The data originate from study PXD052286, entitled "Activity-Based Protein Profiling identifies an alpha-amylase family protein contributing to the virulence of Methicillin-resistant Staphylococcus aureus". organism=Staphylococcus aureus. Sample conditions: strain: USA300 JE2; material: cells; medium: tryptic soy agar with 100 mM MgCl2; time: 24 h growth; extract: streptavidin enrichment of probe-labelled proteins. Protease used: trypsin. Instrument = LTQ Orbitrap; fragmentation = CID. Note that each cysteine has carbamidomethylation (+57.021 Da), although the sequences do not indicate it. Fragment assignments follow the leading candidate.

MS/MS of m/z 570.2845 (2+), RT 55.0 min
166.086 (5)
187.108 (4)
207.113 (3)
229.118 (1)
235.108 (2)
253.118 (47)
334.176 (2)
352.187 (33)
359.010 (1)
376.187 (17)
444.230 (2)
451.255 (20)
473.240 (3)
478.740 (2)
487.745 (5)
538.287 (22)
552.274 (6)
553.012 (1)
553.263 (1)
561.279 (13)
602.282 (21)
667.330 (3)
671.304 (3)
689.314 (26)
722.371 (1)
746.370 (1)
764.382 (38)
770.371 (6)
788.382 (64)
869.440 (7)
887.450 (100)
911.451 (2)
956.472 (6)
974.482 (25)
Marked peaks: 166.086 is y1, 187.108 is SV internal, 229.118 is b2, 235.108 is y2-18, 253.118 is y2, 334.176 is y3-18, 352.187 is y3, 376.187 is b3, 451.255 is y4, 473.240 is b4, 538.287 is y5, 561.279 is precursor-18^2, 602.282 is b5, 667.330 is y6, 671.304 is b6-18, 689.314 is b6, 746.370 is y7-18, 764.382 is y7, 770.371 is b7-18, 788.382 is b7, 869.440 is b8-18, 887.450 is b8, 911.451 is y8, 956.472 is b9-18, 974.482 is b9
Proposed peptide: LDFPESVVSF (very strong)
Theoretical neutral mass: 1138.5546 Da; Share of listed intensity explained: 96%; Cleavages seen: 8 of 9; From protein: Pyruvate carboxylase (pycA, A0A0H3JRU9); Taxon: Staphylococcus aureus; Precursor neutral mass: 1138.554 Da; Residues the ladder does not order: L1-D2